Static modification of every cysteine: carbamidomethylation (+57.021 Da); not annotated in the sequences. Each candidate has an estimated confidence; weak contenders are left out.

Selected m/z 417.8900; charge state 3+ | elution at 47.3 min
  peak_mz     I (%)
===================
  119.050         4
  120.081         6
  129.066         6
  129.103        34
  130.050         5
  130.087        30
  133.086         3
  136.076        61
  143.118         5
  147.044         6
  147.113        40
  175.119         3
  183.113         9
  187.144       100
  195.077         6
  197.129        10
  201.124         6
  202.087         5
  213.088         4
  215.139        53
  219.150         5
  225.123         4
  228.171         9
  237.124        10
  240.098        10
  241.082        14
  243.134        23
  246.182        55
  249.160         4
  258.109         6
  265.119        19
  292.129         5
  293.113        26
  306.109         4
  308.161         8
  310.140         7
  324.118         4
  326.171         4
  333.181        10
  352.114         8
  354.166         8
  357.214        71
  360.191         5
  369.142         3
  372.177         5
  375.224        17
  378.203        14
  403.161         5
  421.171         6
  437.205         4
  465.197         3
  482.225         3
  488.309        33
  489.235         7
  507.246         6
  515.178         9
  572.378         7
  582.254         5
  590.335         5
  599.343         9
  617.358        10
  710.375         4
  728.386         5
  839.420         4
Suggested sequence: TLYEQEIEVK - 0.90
Intensity explained: 76%
Cleavages seen: 7 of 9
Protein's organism: Homo sapiens
Order not shown by the fragments: T1-L2, Q5-E6
Ions assigned:
129.103: y1-H2O
130.087: y1-NH3
136.076: imm. Y
147.113: y1
187.144: a2
197.129: b2-H2O
215.139: b2
225.123: int EI-H2O
228.171: y2-H2O
240.098: int EQ-H2O
243.134: int EI
246.182: y2
258.109: int EQ
265.119: int YE-CO
293.113: int YE
354.166: int EIE-H2O
357.214: y3-H2O
360.191: b3-H2O
372.177: int EIE
375.224: y3
378.203: b3
403.161: int YEQ-H2O
421.171: int YEQ
488.309: y4
489.235: b4-H2O
507.246: b4
599.343: y5-H2O
728.386: y6-NH3

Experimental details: The sample comes from Homo sapiens. Digestion protease: trypsin. The fragmentation method was HCD.